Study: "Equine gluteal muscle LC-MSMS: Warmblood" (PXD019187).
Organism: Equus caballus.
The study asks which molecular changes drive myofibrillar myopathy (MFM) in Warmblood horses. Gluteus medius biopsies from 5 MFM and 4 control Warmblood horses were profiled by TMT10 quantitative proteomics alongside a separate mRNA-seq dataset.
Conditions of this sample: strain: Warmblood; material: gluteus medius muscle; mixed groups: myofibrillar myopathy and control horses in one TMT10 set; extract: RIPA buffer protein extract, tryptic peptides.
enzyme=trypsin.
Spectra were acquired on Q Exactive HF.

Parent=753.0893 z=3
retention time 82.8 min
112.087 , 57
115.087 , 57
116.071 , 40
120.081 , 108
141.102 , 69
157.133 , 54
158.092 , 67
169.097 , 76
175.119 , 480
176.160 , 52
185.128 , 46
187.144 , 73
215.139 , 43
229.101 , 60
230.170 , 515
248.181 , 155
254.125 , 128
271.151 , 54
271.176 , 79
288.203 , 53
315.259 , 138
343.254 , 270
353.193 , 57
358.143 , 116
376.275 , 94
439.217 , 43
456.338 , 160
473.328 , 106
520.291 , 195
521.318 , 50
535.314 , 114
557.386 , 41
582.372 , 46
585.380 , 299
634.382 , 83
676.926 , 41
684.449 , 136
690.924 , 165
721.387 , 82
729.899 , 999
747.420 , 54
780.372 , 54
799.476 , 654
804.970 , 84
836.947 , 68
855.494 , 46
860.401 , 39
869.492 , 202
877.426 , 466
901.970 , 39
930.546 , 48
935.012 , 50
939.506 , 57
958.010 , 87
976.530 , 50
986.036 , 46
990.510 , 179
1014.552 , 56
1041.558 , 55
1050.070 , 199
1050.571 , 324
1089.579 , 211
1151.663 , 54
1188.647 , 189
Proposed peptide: [+229.1629]-LLEVDNRVVLPMEMTIR, probability 99%
Mods: a TMT 6/10/11-plex tag on the N-terminus
Molecular formula: C96[13C]4H174N25[15N]O28S2
Observed mass: 2256.246 Da
Peak labels: imm R-17 = 112.087, y1-17 = 158.092, y1 = 175.119, int(TI-28) = 187.144, int(TI) = 215.139, int(PM) = 229.101, intact tag = 230.170, int(NR) = 271.151, y2-17 = 271.176, y2 = 288.203, a1 = 315.259, b1 = 343.254, int(PME) = 358.143, y7^2+ = 439.217, b2 = 456.338, y4 = 520.291, b7^2+ = 535.314, a3 = 557.386, b3 = 585.380, b9^2+ = 634.382, b4 = 684.449, b10^2+ = 690.924, y12-17^2+ = 721.387, y12^2+ = 729.899, precursor-17^3+ = 747.420, y6 = 780.372, b5 = 799.476, b12^2+ = 804.970, y14^2+ = 836.947, y7-17 = 860.401, b13^2+ = 869.492, y7 = 877.426, b14^2+ = 935.012, y16^2+ = 958.010, b15-18^2+ = 976.530, y8 = 990.510, y9 = 1089.579, b8-17 = 1151.663, y10 = 1188.647